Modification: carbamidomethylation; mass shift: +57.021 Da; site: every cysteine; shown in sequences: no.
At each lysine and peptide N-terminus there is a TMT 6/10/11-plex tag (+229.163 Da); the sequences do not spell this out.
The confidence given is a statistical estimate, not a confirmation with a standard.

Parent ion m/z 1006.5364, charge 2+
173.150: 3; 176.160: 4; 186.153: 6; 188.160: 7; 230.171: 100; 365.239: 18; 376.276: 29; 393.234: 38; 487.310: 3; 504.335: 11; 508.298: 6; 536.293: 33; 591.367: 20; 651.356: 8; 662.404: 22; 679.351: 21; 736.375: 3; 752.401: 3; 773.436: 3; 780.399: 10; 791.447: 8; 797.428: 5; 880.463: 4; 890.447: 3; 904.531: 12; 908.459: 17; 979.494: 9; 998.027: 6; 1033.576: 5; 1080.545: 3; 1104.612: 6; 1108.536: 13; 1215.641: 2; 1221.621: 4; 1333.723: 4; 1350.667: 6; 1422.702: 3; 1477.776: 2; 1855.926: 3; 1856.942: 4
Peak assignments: y1 376.276 | y2 504.335 | y3 591.367 | y4 662.404 | y5 791.447 | y6 904.531 | y7 1033.576 | y8 1104.612 | y10 1333.723 | b1 393.234 | b2 536.293 | b3 679.351 | b4 780.399 | b5 908.459 | b6 979.494 | b7 1108.536 | b8 1221.621 | b9 1350.667 | y2-NH3 487.310 | y5-H2O 773.436 | y9-NH3 1215.641 | b5-H2O 890.447 | a1 365.239 | a2 508.298 | a3 651.356 | a4 752.401 | a5 880.463 | a7 1080.545 | precursor-NH3^2 998.027 | cleaved tag 230.171
Putative peptide: YE[Methyl]E[Methyl]TQAELEASQK 90%
Modified residues: methylation on E2 and methylation on E3
Calculated monoisotopic mass: 2011.0515 Da
Precursor error: +3.3 ppm
Source protein: Myosin-4 (Myh4, Q5SX39)
Residues: 1464-1476
Measured neutral mass: 2011.058 Da
Order not shown by the fragments: none

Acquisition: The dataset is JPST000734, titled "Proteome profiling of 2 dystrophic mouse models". The sample is from Mus musculus. Sample details: strain: C57BL/6 background; material: tibialis anterior muscle; health: mixed: healthy and Duchenne muscular dystrophy models; time: 16 weeks of age; multiplexed genotypes: wild type, mdx, mdx52 (3 mice each); fraction: IEF fraction 52. Digestion was done with trypsin. Note that the data were acquired on Q Exactive with HCD fragmentation.